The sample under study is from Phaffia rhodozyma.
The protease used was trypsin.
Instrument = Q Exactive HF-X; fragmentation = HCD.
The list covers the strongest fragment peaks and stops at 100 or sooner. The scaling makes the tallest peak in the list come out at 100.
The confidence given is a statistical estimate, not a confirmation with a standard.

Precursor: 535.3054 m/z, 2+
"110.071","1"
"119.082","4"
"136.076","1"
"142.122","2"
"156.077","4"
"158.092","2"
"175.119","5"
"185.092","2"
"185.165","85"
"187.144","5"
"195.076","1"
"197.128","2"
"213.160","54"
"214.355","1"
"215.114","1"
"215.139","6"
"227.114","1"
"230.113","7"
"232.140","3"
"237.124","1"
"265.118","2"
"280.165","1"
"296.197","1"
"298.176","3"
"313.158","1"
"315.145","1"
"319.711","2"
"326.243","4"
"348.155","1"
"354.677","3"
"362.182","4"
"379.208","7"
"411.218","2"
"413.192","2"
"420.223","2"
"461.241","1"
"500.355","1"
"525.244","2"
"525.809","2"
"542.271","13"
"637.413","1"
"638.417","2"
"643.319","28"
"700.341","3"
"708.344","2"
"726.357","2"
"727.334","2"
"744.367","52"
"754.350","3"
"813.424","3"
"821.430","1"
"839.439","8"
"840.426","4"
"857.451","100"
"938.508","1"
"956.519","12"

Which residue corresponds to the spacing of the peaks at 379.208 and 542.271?
Peak-to-peak difference 163.063; matches tyrosine (Y), residue mass 163.063.

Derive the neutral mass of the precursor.
1068.596 Da, which is the difference m/z − 1.00728 multiplied by 2.

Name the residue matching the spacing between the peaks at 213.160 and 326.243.
A difference of 113.083 is observed; it matches leucine or isoleucine (L/I), residue mass 113.084.

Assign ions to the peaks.
175.119 is y1, 232.140 is y2, 379.208 is y3, 542.271 is y4, 643.319 is y5, 744.367 is y6, 857.451 is y7, 956.519 is y8, 213.160 is b2, 326.243 is b3, 158.092 is y1-NH3, 215.114 is y2-NH3, 362.182 is y3-NH3, 525.244 is y4-NH3, 313.158 is y5-H2O^2+, 726.357 is y6-H2O, 727.334 is y6-NH3, 839.439 is y7-H2O, 840.426 is y7-NH3, 420.223 is y7-H2O^2+, 938.508 is y8-H2O, 185.165 is a2, 187.144 is internal LT-CO, 197.128 is internal LT-H2O, 215.139 is internal LT, 237.124 is internal TY-CO, 265.118 is internal TY, 136.076 is Y immonium

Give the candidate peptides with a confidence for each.
1. IVLTTYFGR	secure, 99%

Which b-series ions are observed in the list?
b2 and b3.